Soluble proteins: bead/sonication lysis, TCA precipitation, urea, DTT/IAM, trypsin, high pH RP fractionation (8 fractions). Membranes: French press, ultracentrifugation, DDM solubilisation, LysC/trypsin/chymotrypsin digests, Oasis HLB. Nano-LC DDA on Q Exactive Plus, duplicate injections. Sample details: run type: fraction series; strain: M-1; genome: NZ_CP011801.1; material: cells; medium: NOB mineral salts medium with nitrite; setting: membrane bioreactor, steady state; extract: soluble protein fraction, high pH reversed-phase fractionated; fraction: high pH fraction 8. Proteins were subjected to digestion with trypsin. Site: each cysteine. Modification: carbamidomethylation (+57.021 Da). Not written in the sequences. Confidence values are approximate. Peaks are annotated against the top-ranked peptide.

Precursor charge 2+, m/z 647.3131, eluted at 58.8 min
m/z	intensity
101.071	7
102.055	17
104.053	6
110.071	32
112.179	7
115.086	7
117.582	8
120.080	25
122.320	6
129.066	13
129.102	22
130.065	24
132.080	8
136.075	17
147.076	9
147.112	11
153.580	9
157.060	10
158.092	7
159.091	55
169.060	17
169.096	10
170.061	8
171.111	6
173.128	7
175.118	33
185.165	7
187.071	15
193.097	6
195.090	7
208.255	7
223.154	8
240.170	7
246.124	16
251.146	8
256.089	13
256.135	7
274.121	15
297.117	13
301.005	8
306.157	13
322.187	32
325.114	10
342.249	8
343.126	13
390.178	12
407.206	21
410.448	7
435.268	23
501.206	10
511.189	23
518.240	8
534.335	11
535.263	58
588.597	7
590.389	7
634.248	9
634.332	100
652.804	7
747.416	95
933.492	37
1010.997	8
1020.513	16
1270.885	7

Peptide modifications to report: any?
No, nothing to report.

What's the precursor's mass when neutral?
Computed: 1292.612 Da. Method: (m/z − 1.00728) × 2.

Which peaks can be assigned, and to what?
175.12: y1 +R
306.16: y2 +M
407.21: y3 +T
535.26: y4 +Q
634.33: y5 +V
747.42: y6 +L
933.49: y7 +W
187.07: b2 +EG
158.09: y1-NH3
390.18: y3-NH3
518.24: y4-NH3
169.06: b2-H2O
256.09: b3-H2O
343.13: b4-H2O
102.06: a1
101.07: immonium Q
104.05: immonium M
159.09: immonium W

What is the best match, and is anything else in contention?
EGSSWLVQTMR
Estimated probability: 99%